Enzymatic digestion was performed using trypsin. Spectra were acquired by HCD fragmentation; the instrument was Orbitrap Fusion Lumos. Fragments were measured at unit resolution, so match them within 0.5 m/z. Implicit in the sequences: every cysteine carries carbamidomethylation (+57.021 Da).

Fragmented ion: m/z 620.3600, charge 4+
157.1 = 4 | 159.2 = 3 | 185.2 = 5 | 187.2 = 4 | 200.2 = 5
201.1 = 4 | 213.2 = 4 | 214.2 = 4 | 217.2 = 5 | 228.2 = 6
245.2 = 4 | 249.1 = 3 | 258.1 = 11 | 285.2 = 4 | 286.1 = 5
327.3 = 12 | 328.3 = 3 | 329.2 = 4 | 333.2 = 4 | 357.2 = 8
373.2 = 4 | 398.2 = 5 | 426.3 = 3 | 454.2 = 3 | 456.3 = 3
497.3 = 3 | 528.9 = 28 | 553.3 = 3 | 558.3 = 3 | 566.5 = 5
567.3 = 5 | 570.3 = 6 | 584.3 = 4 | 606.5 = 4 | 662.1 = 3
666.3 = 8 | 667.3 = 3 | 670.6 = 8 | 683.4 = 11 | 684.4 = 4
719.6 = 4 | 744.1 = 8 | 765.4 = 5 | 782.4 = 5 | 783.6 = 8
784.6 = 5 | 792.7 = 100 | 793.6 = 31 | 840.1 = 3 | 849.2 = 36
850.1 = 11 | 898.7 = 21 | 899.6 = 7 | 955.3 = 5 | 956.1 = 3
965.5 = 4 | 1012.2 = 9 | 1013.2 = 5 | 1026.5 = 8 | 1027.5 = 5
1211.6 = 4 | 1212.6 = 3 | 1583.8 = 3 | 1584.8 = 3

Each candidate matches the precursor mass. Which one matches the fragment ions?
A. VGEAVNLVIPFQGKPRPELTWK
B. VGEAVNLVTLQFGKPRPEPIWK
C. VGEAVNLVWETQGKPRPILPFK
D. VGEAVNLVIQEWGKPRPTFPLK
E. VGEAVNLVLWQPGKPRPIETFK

Best fit: A
In terms of matched b and y ions, the counts are 23 for A, 14 for B, 13 for C, 16 for D and 17 for E.

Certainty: 0.90
Marked peaks:
157.1	b_2
159.2	W immonium
258.1	a_3
286.1	b_3
333.2	y_2
357.2	b_4
456.3	b_5
528.9	y_13^3
553.3	b_6-17
570.3	b_6
606.5	y_10^2
666.3	b_7-17
667.3	b_7-17 iso1
670.6	y_11^2
683.4	b_7
684.4	b_7 iso1
744.1	y_12^2
765.4	b_8-17
782.4	b_8
792.7	y_13^2
849.2	y_14^2
898.7	y_15^2
955.3	y_16^2
1012.2	y_17^2
1026.5	y_8
1027.5	y_8 iso1
1211.6	y_10
1212.6	y_10 iso1
1583.8	y_13
1584.8	y_13 iso1